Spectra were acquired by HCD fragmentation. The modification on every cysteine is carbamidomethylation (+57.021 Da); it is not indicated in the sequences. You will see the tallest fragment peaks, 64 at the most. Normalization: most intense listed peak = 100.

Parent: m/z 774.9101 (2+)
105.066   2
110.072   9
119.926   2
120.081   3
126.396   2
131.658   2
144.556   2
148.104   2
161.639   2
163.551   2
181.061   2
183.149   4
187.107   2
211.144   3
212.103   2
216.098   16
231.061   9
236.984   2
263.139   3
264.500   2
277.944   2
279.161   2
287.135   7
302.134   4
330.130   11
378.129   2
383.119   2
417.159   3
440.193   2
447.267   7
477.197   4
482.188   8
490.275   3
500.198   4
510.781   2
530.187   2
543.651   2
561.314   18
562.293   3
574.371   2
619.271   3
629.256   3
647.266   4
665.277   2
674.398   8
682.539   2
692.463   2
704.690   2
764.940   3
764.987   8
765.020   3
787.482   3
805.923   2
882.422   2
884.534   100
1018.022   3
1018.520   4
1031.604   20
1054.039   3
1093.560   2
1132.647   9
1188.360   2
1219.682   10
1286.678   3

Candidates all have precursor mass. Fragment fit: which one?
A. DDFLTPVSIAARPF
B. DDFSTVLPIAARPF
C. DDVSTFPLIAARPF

DDVSTFPLIAARPF, option C. Series b and y, matched ions: 7 for A, 9 for B and 14 for C.

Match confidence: 99%
Peak annotations:
| m/z | ion |
|---|---|
| 120.08 | imm F |
| 183.15 | PL-CO internal |
| 187.11 | VS internal |
| 211.14 | PL internal |
| 231.06 | b2 |
| 263.14 | y2 |
| 302.13 | a3 |
| 330.13 | b3 |
| 417.16 | b4 |
| 490.28 | y4 |
| 500.20 | b5-H2O |
| 561.31 | y5 |
| 647.27 | b6-H2O |
| 665.28 | b6 |
| 674.40 | y6 |
| 787.48 | y7 |
| 884.53 | y8 |
| 1031.60 | y9 |
| 1132.65 | y10 |
| 1219.68 | y11 |
| 1286.68 | b12 |